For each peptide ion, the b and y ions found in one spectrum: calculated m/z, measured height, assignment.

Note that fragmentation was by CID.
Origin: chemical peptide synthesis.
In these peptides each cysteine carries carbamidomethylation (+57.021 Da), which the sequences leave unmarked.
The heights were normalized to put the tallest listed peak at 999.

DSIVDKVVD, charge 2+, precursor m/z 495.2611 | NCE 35
```text
428.742	999 b8++
856.477	859 b8
674.372	799 y6
757.409	619 b7
575.304	350 y5
415.219	320 b4
233.113	220 y2
394.232	200 y7++
316.150	170 b3
787.456	130 y7
437.748	90 y8++
460.277	80 y4
379.208	60 b7++
658.341	60 b6
203.066	50 b2
530.246	40 b5
230.642	20 y4++
288.155	20 y5++
332.182	20 y3
337.690	10 y6++
```

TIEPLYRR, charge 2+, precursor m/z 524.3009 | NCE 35
```text
352.714	999 y5++
417.235	180 y6++
704.420	150 y5
873.483	90 b7
175.119	80 y1
344.182	80 b3
215.139	70 b2
473.777	50 y7++
494.283	40 y3
833.463	40 y6
331.220	20 y2
607.367	20 y4
```

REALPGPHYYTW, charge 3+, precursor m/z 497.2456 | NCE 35
```text
643.320	999 b11++
205.097	110 y1
592.796	90 b10++
470.272	60 b4
429.733	40 b8++
469.208	30 y3
306.145	20 y2
510.732	20 y8++
624.346	10 b6
```

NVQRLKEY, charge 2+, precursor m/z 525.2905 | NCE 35
```text
434.754	999 b7++
739.457	839 b6
836.462	478 y6
611.362	234 b5
468.269	213 y7++
498.278	159 b4
418.735	138 y6++
708.404	138 y5
439.219	117 y3
370.232	85 b6++
214.119	74 b2
182.081	64 y1
311.124	64 y2
552.303	42 y4
868.500	42 b7
342.177	32 b3
```

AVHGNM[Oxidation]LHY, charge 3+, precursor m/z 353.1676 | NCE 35
```text
347.155	999 y5++
432.224	561 y3
438.711	456 b8++
182.081	280 y1
493.729	228 y8++
444.195	210 y7++
313.639	175 b6++
290.133	158 y4++
319.140	158 y2
479.236	88 b5
171.113	53 b2
308.172	53 b3
579.260	53 y4
183.100	35 b4++
365.193	35 b4
375.666	35 y6++
240.122	18 b5++
626.271	18 b6
```

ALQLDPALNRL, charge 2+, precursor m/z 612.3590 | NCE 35
```text
683.420	999 y6
541.298	500 b5
798.447	440 y7
520.298	400 y9++
546.812	350 b10++
911.531	300 y8
313.187	190 b3
426.271	130 b4
402.246	110 y3
822.472	100 b8
515.330	80 y4
576.840	50 y10++
709.388	50 b7
1039.589	50 y9
288.203	30 y2
342.214	30 y6++
586.367	30 y5
936.515	30 b9
185.128	20 b2
399.727	20 y7++
638.351	10 b6
```

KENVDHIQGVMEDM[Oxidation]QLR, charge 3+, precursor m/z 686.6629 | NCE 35
```text
965.443	999 y16++
560.791	779 b10++
938.407	559 y7
807.367	390 y6
626.311	360 b11++
678.324	360 y5
836.426	310 b7
668.323	300 y11++
1094.497	290 y9
482.746	260 b8++
511.257	260 b9++
723.342	260 b6
942.435	240 b16++
900.922	230 y15++
563.297	180 y4
748.346	180 b13++
547.752	170 y9++
736.853	170 y12++
586.283	110 b5
611.781	110 y10++
964.485	110 b8
843.901	100 y14++
362.175	90 b6++
416.262	90 y3
418.717	90 b7++
469.707	80 y7++
1222.555	80 y10
288.203	70 y2
885.893	70 b15++
1037.475	70 y8
794.366	60 y13++
1120.575	60 b10
471.256	50 b4
821.864	40 b14++
519.241	30 y8++
690.832	30 b12++
1021.506	30 b9
258.145	20 b2
339.666	20 y5++
372.188	20 b3
282.152	10 y4++
404.187	10 y6++
```

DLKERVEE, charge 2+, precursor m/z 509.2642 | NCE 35
```text
451.751	999 y7++
395.209	390 y6++
661.315	230 y5
435.738	150 b7++
789.410	100 y6
486.256	70 b4
532.273	60 y4
642.357	50 b5
741.425	50 b6
229.118	30 b2
870.468	30 b7
277.103	20 y2
321.682	20 b5++
357.213	20 b3
371.216	10 b6++
```

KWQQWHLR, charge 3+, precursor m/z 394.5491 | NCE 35
```text
425.262	999 y3
527.273	951 y7++
288.203	285 y2
504.264	222 b7++
434.233	159 y6++
611.341	143 y4
739.400	143 y5
213.135	127 y3++
175.119	95 y1
315.182	95 b2
306.174	79 y4++
370.204	79 y5++
443.240	63 b3
447.722	63 b6++
571.299	63 b4
379.193	48 b5++
222.124	16 b3++
286.153	16 b4++
```

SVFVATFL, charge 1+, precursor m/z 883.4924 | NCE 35
```text
752.398	999 b7
605.329	309 b6
504.282	190 b5
433.245	119 b4
550.324	119 y5
697.392	95 y6
334.176	24 b3
451.255	24 y4
```

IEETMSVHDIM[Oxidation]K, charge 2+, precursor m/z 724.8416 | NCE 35
```text
659.318	999 y5
604.265	922 b5
845.419	922 y7
522.259	461 y4
668.300	461 y11++
976.459	461 y8
1042.451	461 b9
1077.507	461 y9
927.424	423 b8
1206.549	384 y10
1155.535	307 b10
1302.570	269 b11
407.232	230 y3
539.257	230 y9++
758.387	230 y6
243.134	192 b2
473.224	154 b4
294.148	115 y2
372.177	115 b3
651.789	115 b11++
578.271	38 b10++
691.297	38 b6
790.365	38 b7
```

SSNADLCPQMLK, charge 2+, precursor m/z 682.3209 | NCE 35
```text
616.349	999 y5
776.379	948 y6
475.178	640 b5
1004.490	640 y8
889.463	461 y7
595.289	359 y10++
748.293	359 b7
588.262	333 b6
1217.529	230 b11
1075.527	179 y9
360.151	154 b4
638.805	154 y11++
1104.445	128 b10
391.237	102 y3
973.404	102 b9
260.197	77 y2
519.296	51 y4
538.267	51 y9++
1189.570	51 y10
289.114	26 b3
```